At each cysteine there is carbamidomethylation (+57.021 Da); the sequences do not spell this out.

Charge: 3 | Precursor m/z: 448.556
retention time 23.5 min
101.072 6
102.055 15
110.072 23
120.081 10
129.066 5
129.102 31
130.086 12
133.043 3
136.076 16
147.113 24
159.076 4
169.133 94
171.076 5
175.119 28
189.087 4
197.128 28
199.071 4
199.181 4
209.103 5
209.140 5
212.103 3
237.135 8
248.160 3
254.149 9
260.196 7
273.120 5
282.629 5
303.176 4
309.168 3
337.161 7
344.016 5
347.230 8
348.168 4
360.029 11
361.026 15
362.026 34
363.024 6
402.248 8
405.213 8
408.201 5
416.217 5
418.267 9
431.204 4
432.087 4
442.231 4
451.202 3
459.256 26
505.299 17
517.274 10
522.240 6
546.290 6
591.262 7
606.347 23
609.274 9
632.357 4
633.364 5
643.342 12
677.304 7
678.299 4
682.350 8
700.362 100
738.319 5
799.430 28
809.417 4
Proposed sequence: AGAHANSETSASLK [0.99]
Molecular formula: C54H90N18O22 | Monoisotopic mass: 1342.6477 Da | Explained intensity: 29% | Protein match: Solute carrier family 23 member 1 (Slc23a1, Q9Z2J0) | Residues: 536-549 | Species: Mus musculus
Assigned peaks:
a2: 101.072
imm(E): 102.055
imm(H): 110.072
b2: 129.066
y1-H2O: 129.102
y1-NH3: 130.086
y1: 147.113
y2: 260.196
internal ANS: 273.120
a4: 309.168
b4: 337.161
y3: 347.230
b5: 408.201
y4: 418.267
y5: 505.299
b6: 522.240
b7-H2O: 591.262
y6: 606.347
b7: 609.274
b8: 738.319

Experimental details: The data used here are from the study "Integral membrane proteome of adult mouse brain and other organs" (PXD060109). This one is from Mus musculus. Sample details: genotype: wild type; material: kidney; extract: integral membrane fraction (carbonate-extracted); time: adult. Protease for the digest: trypsin.